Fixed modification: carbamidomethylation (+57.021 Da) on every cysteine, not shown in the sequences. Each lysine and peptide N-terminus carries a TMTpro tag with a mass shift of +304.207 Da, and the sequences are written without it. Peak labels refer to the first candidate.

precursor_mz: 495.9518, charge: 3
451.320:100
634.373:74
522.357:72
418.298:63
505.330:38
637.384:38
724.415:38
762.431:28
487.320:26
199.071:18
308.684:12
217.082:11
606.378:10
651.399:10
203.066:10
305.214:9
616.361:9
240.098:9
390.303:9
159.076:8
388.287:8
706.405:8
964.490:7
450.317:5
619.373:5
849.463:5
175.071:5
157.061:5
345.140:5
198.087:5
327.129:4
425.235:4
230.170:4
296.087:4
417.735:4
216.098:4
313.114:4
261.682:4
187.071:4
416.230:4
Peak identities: 451.320: y1 +K, 522.357: y2 +A, 261.682: y2^2+, 637.384: y3 +D, 724.415: y4 +S, 418.298: b1 +I, 505.330: b2 +S, 634.373: b3 +E, 762.431: b4 +Q, 849.463: b5 +S, 964.490: b6 +D, 619.373: y3-H2O, 706.405: y4-H2O, 417.735: y5-H2O^2+, 487.320: b2-H2O, 616.361: b3-H2O, 390.303: a1, 606.378: a3, 159.076: internal DA-CO, 175.071: internal SD-CO, 187.071: internal DA, 198.087: internal QS-H2O, 199.071: internal SE-H2O, 203.066: internal SD, 216.098: internal QS, 217.082: internal SE, 327.129: internal SEQ-H2O, 345.140: internal SEQ, 305.214: whole tag
Putative peptide: ISEQSDAK
How sure: high, 99%
Chemical formula: C51[13C]14H110N12[15N]4O22
Mass error: +0.3 ppm
Share of listed intensity explained: 90%
Backbone bonds with an ion: 7 of 7
Order not fixed by the main ion series: none

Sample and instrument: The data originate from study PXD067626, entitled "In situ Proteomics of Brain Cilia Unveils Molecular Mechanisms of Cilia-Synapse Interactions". The sample under study is from Mus musculus. Conditions of this sample: extract: streptavidin-enriched biotinylated proteins; fraction: fraction 1. For digestion, trypsin was used. The data were collected using HCD fragmentation.